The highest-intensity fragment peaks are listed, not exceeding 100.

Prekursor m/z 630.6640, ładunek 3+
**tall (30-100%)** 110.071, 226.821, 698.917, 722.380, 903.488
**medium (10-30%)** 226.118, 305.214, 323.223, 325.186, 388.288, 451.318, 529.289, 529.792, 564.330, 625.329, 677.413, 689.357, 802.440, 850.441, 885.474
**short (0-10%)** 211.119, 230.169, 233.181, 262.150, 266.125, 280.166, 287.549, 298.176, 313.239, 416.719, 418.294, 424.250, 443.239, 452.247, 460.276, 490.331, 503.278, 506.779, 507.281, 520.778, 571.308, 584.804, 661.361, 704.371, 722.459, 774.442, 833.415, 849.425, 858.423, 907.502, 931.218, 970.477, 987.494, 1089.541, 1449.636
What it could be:
  [TMTpro]-Q[Ammonia-loss]SWLTHQPSLYSR | 75%
  anything else | 25%
Peak labels: immonium H (110.071) | QP internal (226.118) | y2 (262.150) | HQ internal (266.125) | PSL-18 internal (280.166) | PSL internal (298.176) | whole tag (305.214) | y7-18^2 (416.719) | b2 (503.278) | b6^2 (520.778) | b7^2 (584.804) | y5 (625.329) | a3 (661.361) | b3 (689.357) | y6-18 (704.371) | y6 (722.380) | a4 (774.442) | b4 (802.440) | y7-17 (833.415) | b12-18^2 (849.425) | y7 (850.441) | b5-18 (885.474) | b5 (903.488) | y8-17 (970.477) | y8 (987.494)

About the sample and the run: Digestion enzyme: trypsin. The experiment used Orbitrap Fusion Lumos as its mass spectrometer.